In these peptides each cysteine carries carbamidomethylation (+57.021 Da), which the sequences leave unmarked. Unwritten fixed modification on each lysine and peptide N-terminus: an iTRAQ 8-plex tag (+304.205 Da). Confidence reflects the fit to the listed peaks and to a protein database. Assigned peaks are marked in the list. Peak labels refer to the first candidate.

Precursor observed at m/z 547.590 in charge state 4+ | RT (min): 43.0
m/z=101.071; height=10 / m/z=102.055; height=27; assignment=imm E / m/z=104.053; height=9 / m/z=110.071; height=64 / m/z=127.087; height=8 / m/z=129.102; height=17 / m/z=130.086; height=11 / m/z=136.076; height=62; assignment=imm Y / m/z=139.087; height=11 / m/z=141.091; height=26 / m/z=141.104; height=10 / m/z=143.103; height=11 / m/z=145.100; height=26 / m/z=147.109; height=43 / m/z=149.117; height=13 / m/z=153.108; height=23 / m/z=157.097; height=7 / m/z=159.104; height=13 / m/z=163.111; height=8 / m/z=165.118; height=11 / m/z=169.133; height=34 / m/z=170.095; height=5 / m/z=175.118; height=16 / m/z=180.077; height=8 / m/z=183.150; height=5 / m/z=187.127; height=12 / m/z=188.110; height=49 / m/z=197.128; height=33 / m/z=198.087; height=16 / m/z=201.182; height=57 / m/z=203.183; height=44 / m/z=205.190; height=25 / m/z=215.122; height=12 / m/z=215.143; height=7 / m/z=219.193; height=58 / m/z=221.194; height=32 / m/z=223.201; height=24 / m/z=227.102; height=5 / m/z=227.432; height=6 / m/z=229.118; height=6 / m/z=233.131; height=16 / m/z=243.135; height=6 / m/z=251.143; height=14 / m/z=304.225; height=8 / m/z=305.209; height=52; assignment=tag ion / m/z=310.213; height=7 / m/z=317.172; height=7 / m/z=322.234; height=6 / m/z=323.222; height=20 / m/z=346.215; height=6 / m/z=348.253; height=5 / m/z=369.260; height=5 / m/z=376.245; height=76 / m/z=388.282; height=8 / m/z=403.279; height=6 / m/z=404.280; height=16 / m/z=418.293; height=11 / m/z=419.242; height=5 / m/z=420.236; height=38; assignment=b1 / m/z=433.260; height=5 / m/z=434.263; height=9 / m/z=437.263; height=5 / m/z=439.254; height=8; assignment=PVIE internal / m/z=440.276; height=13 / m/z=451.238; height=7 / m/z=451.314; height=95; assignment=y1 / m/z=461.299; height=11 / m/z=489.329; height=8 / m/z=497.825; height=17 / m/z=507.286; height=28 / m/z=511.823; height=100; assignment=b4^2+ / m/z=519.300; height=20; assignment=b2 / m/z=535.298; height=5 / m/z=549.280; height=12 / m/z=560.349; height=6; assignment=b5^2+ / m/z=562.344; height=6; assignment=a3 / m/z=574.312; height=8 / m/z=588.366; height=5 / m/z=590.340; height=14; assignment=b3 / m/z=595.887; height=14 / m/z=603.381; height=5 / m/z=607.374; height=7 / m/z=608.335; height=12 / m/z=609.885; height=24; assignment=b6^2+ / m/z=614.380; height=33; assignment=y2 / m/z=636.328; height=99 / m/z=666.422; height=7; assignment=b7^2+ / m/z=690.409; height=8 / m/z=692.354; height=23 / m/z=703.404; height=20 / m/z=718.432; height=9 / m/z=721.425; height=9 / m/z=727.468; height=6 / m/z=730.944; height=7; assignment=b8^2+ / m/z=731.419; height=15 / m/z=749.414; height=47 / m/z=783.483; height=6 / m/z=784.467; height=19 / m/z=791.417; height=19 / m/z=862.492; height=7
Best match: DVAKPVIELYK [secure]
Modified residues: only the fixed ones; Molecular formula: C81[13C]21H171N22[15N]3O26; Monoisotopic mass: 2186.3443 Da; Share of listed intensity explained: 26%; Backbone bonds with an ion: 10 of 10; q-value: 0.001; Order not fixed by the main ion series: none

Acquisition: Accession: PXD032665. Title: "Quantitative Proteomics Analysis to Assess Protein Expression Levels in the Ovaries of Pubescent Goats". The origin of the sample is Capra hircus. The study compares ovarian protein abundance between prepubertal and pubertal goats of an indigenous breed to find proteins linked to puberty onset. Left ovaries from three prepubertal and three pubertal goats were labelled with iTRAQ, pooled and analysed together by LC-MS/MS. Experimental condition: strain: Anhui white goat; material: ovary; itraq mix: prepubertal and pubertal ovaries. The digest was prepared with trypsin. Acquisition was done on Q Exactive HF.